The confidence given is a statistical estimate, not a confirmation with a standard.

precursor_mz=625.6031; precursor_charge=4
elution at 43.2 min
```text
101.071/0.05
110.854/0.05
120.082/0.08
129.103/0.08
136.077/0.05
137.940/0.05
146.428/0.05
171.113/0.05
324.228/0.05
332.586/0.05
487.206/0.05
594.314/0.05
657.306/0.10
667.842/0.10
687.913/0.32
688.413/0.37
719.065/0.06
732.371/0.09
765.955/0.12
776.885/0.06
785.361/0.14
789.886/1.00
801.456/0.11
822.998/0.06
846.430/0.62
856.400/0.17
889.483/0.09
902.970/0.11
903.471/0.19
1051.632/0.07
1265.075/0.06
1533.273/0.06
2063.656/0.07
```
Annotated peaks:
801.456  y9
687.913  y14^2
765.955  y16^2
487.206  b4
657.306  b6
785.361  b7
856.400  b8
129.103  y1-H2O
324.228  internal PIL
101.071  Imm-Q
136.077  Imm-Y
688.413  y14^2 13C
Proposed peptide: YHDAVAQAIGVPILHIGDAVAAAVK - 0.90
PTMs: none
Formula: C114H183N31O32
Calculated mass: 2498.3645 Da
Mass error: +7.5 ppm
Share of listed intensity explained: 35%
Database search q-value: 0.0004
Measured neutral mass: 2498.383 Da

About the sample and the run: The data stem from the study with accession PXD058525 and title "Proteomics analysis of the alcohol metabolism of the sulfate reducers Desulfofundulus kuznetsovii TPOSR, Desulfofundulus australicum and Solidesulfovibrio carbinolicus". The protease used was trypsin. These are HCD spectra acquired on Orbitrap Exploris 480.